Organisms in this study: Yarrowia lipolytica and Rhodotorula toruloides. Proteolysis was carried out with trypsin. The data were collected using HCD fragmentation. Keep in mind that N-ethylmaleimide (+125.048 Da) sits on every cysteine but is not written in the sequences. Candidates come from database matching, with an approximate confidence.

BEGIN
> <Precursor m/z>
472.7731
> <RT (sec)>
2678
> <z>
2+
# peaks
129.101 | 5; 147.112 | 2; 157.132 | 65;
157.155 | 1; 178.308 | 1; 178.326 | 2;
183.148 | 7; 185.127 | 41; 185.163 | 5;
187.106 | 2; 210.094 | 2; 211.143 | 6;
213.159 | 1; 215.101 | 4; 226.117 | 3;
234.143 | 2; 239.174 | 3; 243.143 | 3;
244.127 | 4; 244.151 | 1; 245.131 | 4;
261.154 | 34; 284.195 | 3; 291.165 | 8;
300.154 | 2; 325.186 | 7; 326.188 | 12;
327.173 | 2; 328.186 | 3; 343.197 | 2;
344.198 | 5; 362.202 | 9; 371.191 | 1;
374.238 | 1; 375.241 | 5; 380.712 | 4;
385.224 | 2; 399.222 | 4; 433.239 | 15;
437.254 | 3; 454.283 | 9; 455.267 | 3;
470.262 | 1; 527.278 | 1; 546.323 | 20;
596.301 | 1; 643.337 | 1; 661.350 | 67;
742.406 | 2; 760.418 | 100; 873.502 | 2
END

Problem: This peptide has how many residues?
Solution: Residues: 10.

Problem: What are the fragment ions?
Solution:
147.112 y1
234.143 y2
291.165 y3
362.202 y4
433.239 y5
546.323 y6
661.350 y7
760.418 y8
380.712 y8^2
873.502 y9
437.254 y9^2
185.127 b2
284.195 b3
399.222 b4
129.101 y1-H2O
643.337 y7-H2O
742.406 y8-H2O
157.132 a2
185.163 internal LV-CO
187.106 internal VD-CO
213.159 internal LV
215.101 internal VD
300.154 internal DIA
328.186 internal LVD
371.191 internal DIAA

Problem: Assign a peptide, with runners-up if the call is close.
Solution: ALVDIAAGSK
Conf.: 0.99

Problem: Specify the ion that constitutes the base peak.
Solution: The peak at m/z 760.418 is the ion y8, which here means the last 8 residues (VDIAAGSK), charge 1+.

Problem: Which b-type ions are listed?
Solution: b2, b3 and b4.

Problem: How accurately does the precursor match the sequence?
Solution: The error is -2.3 ppm, given a calculated m/z of 472.7742.

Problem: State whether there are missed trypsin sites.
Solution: No missed cleavages.